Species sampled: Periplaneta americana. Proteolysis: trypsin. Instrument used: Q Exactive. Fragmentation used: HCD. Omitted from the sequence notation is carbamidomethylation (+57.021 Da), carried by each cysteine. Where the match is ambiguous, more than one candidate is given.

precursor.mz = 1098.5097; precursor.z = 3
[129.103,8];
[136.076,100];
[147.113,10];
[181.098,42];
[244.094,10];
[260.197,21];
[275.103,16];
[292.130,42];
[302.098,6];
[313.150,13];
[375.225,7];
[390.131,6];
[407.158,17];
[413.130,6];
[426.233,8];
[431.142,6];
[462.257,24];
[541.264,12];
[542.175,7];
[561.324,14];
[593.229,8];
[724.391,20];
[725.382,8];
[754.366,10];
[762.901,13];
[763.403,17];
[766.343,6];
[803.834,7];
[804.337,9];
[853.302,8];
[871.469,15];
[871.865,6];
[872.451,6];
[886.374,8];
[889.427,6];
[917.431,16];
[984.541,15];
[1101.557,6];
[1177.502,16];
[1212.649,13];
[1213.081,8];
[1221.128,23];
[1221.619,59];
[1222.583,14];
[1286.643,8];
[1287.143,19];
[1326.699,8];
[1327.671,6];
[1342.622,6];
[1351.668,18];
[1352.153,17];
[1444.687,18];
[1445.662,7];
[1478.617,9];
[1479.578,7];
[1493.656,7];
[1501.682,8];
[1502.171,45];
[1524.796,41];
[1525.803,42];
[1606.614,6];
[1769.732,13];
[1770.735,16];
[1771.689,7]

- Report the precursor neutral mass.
  That works out to 3292.507 Da: (m/z − 1.00728) × 3.

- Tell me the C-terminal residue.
  Lysine, K.

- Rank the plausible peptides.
  YQN(deam)GEEMPARPSNMYPTNIDLFYVSDIK [98%]

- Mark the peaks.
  {"y1-H2O": 129.103, "Y immonium": 136.076, "y1": 147.113, "QN(deam) internal": 244.094, "y2": 260.197, "b2-NH3": 275.103, "b2": 292.130, "N(deam)GE internal": 302.098, "PTN internal": 313.150, "y3": 375.225, "b3-NH3": 390.131, "b3": 407.158, "PTNI internal": 426.233, "N(deam)GEE internal": 431.142, "y4": 462.257, "PTNID internal": 541.264, "y5": 561.324, "b5": 593.229, "y6": 724.391, "y13^2": 762.901, "y13^2+i": 763.403, "b14^2": 803.834, "b14^2+i": 804.337, "b7": 853.302, "y7": 871.469, "y8": 984.541, "b10": 1177.502, "y10": 1212.649, "y21^2": 1221.128, "y22^2": 1286.643, "y22^2+i": 1287.143, "y11": 1326.699, "y26^2": 1501.682, "y13": 1524.796, "y13+i": 1525.803, "b15": 1769.732, "b15+i": 1770.735}

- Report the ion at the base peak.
  The peak at m/z 136.076 is assigned to Y immonium, which represents the immonium ion of tyrosine.

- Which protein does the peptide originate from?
  Allergen Cr-PI (ANN_14360, A0ABQ8SW39), residues 267 to 294 (other genes whose proteins hold it: 1).

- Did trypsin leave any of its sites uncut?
  It has none.